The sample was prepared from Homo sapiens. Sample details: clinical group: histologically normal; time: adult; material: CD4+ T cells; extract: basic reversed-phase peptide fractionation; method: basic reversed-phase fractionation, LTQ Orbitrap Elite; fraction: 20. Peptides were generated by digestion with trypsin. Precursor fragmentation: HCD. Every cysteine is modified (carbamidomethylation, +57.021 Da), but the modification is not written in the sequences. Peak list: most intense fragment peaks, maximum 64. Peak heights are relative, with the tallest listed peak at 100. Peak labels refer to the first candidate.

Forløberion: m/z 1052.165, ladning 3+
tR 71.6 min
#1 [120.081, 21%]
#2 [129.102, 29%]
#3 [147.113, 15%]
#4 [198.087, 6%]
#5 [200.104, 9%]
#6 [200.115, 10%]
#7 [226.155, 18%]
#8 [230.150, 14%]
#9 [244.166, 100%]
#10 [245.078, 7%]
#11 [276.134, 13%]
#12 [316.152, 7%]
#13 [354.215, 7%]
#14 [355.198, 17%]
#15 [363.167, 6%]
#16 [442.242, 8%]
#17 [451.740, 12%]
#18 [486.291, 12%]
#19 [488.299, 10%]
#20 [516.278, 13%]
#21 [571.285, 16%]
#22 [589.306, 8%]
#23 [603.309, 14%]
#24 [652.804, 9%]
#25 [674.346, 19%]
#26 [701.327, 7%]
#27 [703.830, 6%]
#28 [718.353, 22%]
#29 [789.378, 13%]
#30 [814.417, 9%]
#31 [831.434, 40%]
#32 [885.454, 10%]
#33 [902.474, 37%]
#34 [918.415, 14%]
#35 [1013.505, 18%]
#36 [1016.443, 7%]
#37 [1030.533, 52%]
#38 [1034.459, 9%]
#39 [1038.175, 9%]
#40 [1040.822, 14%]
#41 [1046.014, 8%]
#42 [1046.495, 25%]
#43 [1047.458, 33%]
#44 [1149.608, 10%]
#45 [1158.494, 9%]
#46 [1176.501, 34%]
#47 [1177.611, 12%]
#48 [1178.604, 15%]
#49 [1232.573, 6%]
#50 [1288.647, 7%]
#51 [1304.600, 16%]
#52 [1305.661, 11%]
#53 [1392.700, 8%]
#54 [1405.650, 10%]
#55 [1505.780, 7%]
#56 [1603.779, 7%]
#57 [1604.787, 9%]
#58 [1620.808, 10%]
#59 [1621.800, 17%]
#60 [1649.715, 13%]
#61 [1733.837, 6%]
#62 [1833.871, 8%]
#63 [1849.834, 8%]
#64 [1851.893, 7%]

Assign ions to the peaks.
y1 147.113, y2 244.166, y5 516.278, y6 603.309, y7 674.346, y8 789.378, y9 918.415, y10 1047.458, y11 1176.501, y12 1304.600, y12 2+ 652.804, y13 1405.650, y15 1649.715, y17 1849.834, b1 200.115, b3 442.242, b4 571.285, b5 718.353, b6 831.434, b7 902.474, b7 2+ 451.740, b8 1030.533, b9 1177.611, b9 2+ 589.306, b10 1305.661, b11 1392.700, b12 1505.780, b13 1620.808, y1-H2O 129.102, y2-H2O 226.155, y3-H2O 354.215, y3-NH3 355.198, y11-H2O 1158.494, b5-NH3 701.327, b6-NH3 814.417, b7-NH3 885.454, b8-NH3 1013.505, b10-NH3 1288.647, b13-NH3 1603.779, b15-NH3 1833.871, b17-NH3 2+ 1046.014, b20-NH3 2+ 1232.573, a9 1149.608, precursor-NH3 3+ 1046.495, int. AQ 200.104, int. TK 230.150, int. DE 245.078, int. QF 276.134, int. SLD 316.152, int. FQS 363.167, imm F 120.081, b9 iso1 1178.604, b13-NH3 iso1 1604.787, b13 iso1 1621.800

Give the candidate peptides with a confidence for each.
[Carbamyl]-RIEEFLAQFQSLDETKEEEDASGSQPK (99%)

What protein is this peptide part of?
Origin recognition complex subunit 3 (ORC3, Q9UBD5), residues 493 to 519.